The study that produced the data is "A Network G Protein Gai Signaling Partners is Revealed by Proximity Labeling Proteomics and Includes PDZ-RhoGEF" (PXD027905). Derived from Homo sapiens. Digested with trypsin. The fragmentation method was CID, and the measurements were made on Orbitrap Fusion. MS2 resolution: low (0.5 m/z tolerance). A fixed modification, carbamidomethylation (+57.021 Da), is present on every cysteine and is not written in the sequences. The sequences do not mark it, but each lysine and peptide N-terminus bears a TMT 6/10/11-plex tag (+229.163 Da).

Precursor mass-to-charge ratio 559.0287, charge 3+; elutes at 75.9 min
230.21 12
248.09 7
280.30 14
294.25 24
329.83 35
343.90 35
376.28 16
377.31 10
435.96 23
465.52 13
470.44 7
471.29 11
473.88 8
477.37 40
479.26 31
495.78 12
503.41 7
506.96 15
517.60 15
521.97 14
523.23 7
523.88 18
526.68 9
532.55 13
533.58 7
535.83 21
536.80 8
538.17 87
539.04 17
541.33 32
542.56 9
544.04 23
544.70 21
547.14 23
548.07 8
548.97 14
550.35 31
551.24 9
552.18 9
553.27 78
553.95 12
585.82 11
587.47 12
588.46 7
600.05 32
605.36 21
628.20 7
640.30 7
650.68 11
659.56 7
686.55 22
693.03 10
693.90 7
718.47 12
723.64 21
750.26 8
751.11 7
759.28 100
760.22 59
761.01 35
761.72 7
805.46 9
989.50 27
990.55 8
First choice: KVPSSLQTK (prob. 99%)
Mods: only the fixed ones | Explained intensity: 37% | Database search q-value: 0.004 | From protein: Bridge-like lipid transfer protein family member 1 (BLTP1, Q2LD37) | Residues: 3857-3865 | Species: Homo sapiens | Observed mass: 1674.064 Da | Order taken from the database: P3-S4
Annotation: b1^2+ at 294.25, b2^2+ at 343.90, y1 at 376.28, b4^2+ at 435.96, b5-18^2+ at 470.44, y2 at 477.37, b5^2+ at 479.26, y7^2+ at 495.78, b6^2+ or y8-18^2+ at 535.83, y8^2+ at 544.70, parent-18^3+ at 553.27, b1 at 587.47, b7^2+ at 600.05, y3 at 605.36, b8^2+ at 650.68, b2 at 686.55, y4 at 718.47, y5 at 805.46, y7 at 989.50, y7 13C at 990.55